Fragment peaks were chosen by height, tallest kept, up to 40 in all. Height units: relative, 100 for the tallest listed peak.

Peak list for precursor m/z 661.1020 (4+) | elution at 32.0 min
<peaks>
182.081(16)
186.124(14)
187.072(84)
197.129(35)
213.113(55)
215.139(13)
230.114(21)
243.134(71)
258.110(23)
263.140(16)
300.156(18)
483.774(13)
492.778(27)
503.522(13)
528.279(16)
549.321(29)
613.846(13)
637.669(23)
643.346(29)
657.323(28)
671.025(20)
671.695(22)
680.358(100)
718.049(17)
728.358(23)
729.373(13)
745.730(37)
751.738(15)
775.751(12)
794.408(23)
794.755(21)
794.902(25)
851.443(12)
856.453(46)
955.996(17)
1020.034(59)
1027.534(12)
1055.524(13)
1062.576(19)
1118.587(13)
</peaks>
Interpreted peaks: 528.279 [b4], 657.323 [b5], 728.358 [b6], 856.453 [b7], 492.778 [b8++], 549.321 [b9++], 613.846 [b10++], 955.996 [b16++], 637.669 [b16+++], 1020.034 [b17++], 680.358 [b17+++], 718.049 [b18+++], 751.738 [b19+++], 243.134 [y2-H2O], 300.156 [y3-H2O], 483.774 [b8-H2O++], 1118.587 [b19-NH3++], 187.072 [internal-GE], 197.129 [internal-IT-H2O], 215.139 [internal-IT], 230.114 [internal-TAG], 258.110 [internal-AGE]
Best hit: RLEEEAKKLEEEARQAQITAGEL, 99%
Modifications: none
Elemental formula: C111H189N33O41
Observed mass: 2640.379 Da
Termini: one end was not made by the enzyme

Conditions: Organism of origin: Nitrospira moscoviensis. The protease here was chymotrypsin. Mass spectrometer used: Q Exactive.